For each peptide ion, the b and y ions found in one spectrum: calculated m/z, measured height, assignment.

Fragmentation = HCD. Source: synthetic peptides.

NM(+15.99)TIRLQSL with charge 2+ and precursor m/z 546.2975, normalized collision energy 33
• 132.102|22 y1
• 219.134|38 y2
• 262.086|34 b2
• 316.663|4 b5++
• 347.193|2 y3
• 363.133|5 b3
• 373.205|1 b6++
• 437.234|3 b7++
• 460.277|2 y4
• 480.750|3 b8++
• 616.378|29 y5
• 632.318|9 b5
• 729.462|38 y6
• 745.403|7 b6
• 830.509|100 y7
• 873.461|15 b7
• 960.493|3 b8
• 977.545|2 y8

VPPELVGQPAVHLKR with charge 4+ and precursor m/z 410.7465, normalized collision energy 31
• 175.119|8 y1
• 197.128|4 b2
• 274.177|6 y7+++
• 277.182|6 y4++
• 303.214|4 y2
• 326.716|9 y5++
• 362.235|9 y6++
• 410.761|100 y7++
• 416.298|9 y3
• 423.224|7 b4
• 503.301|6 y9++
• 514.303|1 y14+++
• 536.308|28 b5
• 552.835|1 y10++
• 553.357|22 y4
• 635.376|7 b6
• 652.425|13 y5
• 692.398|3 b7
• 723.462|9 y6
• 820.515|11 y7

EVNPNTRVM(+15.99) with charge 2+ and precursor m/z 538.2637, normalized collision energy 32
• 166.053|19 y1
• 229.118|16 b2
• 265.122|5 y2
• 343.161|3 b3
• 367.187|49 y6++
• 421.223|5 y3
• 424.208|5 y7++
• 522.270|16 y4
• 636.313|22 y5
• 733.366|100 y6
• 811.406|2 b7
• 847.409|31 y7

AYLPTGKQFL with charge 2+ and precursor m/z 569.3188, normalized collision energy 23
• 132.102|2 y1
• 235.108|52 b2
• 279.170|3 y2
• 348.192|22 b3
• 395.727|40 y7++
• 452.269|24 y8++
• 503.771|3 b9++
• 592.345|3 y5
• 693.393|3 y6
• 790.446|100 y7
• 859.467|6 b8
• 903.530|9 y8
• 1006.536|4 b9

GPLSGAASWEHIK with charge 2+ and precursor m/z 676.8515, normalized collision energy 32
• 147.113|14 y1
• 155.081|100 b2
• 260.197|9 y2
• 268.166|26 b3
• 355.198|20 b4
• 397.256|27 y3
• 412.219|6 b5
• 483.256|5 b6
• 499.756|2 y9++
• 526.298|14 y4
• 543.272|8 y10++
• 547.257|3 b11++
• 554.293|3 b7
• 599.814|2 y11++
• 603.799|1 b12++
• 641.325|2 b8
• 648.341|9 y12++
• 712.378|10 y5
• 799.410|26 y6
• 870.447|34 y7
• 941.484|19 y8
• 956.447|2 b10
• 998.505|49 y9
• 1085.537|83 y10
• 1093.506|4 b11
• 1198.621|20 y11
• 1206.590|3 b12

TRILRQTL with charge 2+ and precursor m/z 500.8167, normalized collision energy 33
• 132.102|20 y1
• 233.150|23 y2
• 258.156|24 b2
• 320.716|40 b5++
• 361.208|4 y3
• 371.240|12 b3
• 372.242|3 y6++
• 384.746|23 b6++
• 435.269|18 b7++
• 450.293|17 y7++
• 484.324|27 b4
• 517.309|27 y4
• 630.393|45 y5
• 640.425|17 b5
• 743.477|100 y6

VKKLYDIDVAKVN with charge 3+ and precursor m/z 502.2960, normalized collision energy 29
• 133.061|35 y1
• 228.171|8 b2
• 232.129|19 y2
• 265.668|9 y5++
• 356.266|7 b3
• 360.224|37 y3
• 374.224|55 b6++
• 379.724|5 y7++
• 430.766|14 b7++
• 431.261|100 y4
• 469.350|9 b4
• 488.279|51 b8++
• 530.330|50 y5
• 573.332|13 b10++
• 632.413|15 b5
• 637.379|10 b11++
• 639.359|29 y11++
• 645.357|82 y6
• 686.914|9 b12++
• 703.406|23 y12++
• 747.440|45 b6
• 758.441|9 y7
• 860.524|10 b7
• 975.551|21 b8

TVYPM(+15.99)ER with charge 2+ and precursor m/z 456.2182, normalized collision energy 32
• 175.119|12 y1
• 201.123|62 b2
• 274.628|44 y4++
• 304.162|5 y2
• 356.160|18 y5++
• 364.187|1 b3
• 451.197|9 y3
• 548.250|100 y4
• 711.313|87 y5
• 810.381|2 y6